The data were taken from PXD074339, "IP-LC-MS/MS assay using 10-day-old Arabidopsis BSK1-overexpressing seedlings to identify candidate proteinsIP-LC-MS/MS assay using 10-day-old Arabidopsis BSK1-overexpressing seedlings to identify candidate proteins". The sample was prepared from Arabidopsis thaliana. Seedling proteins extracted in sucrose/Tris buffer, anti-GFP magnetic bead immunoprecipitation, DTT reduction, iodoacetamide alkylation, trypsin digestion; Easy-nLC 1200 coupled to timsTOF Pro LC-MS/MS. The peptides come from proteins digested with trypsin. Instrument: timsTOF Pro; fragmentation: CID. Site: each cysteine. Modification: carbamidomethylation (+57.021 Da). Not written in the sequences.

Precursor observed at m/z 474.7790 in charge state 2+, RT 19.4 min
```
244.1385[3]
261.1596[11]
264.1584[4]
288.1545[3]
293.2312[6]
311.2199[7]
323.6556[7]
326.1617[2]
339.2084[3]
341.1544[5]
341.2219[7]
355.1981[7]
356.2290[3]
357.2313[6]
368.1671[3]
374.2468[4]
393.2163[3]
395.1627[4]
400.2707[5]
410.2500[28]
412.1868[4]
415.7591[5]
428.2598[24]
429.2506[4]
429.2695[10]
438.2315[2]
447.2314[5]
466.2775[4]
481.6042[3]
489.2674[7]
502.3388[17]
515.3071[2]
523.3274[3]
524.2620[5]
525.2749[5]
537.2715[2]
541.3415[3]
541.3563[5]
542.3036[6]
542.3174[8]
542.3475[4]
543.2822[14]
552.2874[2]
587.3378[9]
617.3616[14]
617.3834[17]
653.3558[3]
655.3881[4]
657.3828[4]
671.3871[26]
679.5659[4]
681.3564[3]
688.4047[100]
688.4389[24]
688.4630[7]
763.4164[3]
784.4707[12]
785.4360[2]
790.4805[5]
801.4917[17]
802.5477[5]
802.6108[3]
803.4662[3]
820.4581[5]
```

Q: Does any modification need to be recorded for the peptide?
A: No, nothing to report.

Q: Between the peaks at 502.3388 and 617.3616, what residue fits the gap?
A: With a residue mass of 115.0269, aspartate (D) matches the gap of 115.0228.

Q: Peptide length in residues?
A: Peptide length = 8 residues.

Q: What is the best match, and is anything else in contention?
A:
1. FIADKLNK [near certain]

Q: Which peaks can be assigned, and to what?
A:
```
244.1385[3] [n/a]
261.1596[11] [b2]
264.1584[4] [n/a]
288.1545[3] [n/a]
293.2312[6] [n/a]
311.2199[7] [n/a]
323.6556[7] [n/a]
326.1617[2] [n/a]
339.2084[3] [n/a]
341.1544[5] [n/a]
341.2219[7] [n/a]
355.1981[7] [n/a]
356.2290[3] [y3-H2O]
357.2313[6] [n/a]
368.1671[3] [n/a]
374.2468[4] [y3]
393.2163[3] [b7-NH3++]
395.1627[4] [n/a]
400.2707[5] [n/a]
410.2500[28] [n/a]
412.1868[4] [n/a]
415.7591[5] [n/a]
428.2598[24] [n/a]
429.2506[4] [n/a]
429.2695[10] [n/a]
438.2315[2] [n/a]
447.2314[5] [b4]
466.2775[4] [parent-NH3++]
481.6042[3] [n/a]
489.2674[7] [n/a]
502.3388[17] [y4]
515.3071[2] [n/a]
523.3274[3] [n/a]
524.2620[5] [n/a]
525.2749[5] [n/a]
537.2715[2] [n/a]
541.3415[3] [n/a]
541.3563[5] [n/a]
542.3036[6] [n/a]
542.3174[8] [n/a]
542.3475[4] [n/a]
543.2822[14] [n/a]
552.2874[2] [n/a]
587.3378[9] [n/a]
617.3616[14] [y5]
617.3834[17] [n/a]
653.3558[3] [n/a]
655.3881[4] [n/a]
657.3828[4] [n/a]
671.3871[26] [b6-NH3]
679.5659[4] [n/a]
681.3564[3] [n/a]
688.4047[100] [b6]
688.4389[24] [n/a]
688.4630[7] [n/a]
763.4164[3] [n/a]
784.4707[12] [y7-NH3]
785.4360[2] [b7-NH3]
790.4805[5] [n/a]
801.4917[17] [y7]
802.5477[5] [n/a]
802.6108[3] [n/a]
803.4662[3] [n/a]
820.4581[5] [n/a]
```